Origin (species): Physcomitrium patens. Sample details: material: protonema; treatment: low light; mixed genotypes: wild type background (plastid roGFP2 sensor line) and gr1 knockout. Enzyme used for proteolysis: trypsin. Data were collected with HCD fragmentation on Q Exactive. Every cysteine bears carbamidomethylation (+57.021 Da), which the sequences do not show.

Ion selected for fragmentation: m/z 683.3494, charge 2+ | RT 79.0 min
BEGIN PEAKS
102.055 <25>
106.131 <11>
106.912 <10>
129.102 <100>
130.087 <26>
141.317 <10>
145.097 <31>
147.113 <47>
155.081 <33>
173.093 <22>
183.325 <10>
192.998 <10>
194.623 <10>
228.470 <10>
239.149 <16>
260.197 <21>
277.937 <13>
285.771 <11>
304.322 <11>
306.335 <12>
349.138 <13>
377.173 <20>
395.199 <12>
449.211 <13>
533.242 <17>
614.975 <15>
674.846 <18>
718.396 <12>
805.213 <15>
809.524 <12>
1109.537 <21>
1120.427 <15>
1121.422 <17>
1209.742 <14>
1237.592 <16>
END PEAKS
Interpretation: KQEFDTVEEIK, very high, 99%
PTMs: none
Elemental formula: C60H96N14O22
Explained intensity: 43%
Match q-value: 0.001
Observed mass: 1364.684 Da
Interpreted peaks:
- y1-H2O, 129.10
- y1, 147.11
- y1-NH3, 130.09
- imm. E, 102.06
- y9, 1109.54
- y2, 260.20
- y10, 1237.59
- b2-H2O, 239.15
- y6, 718.40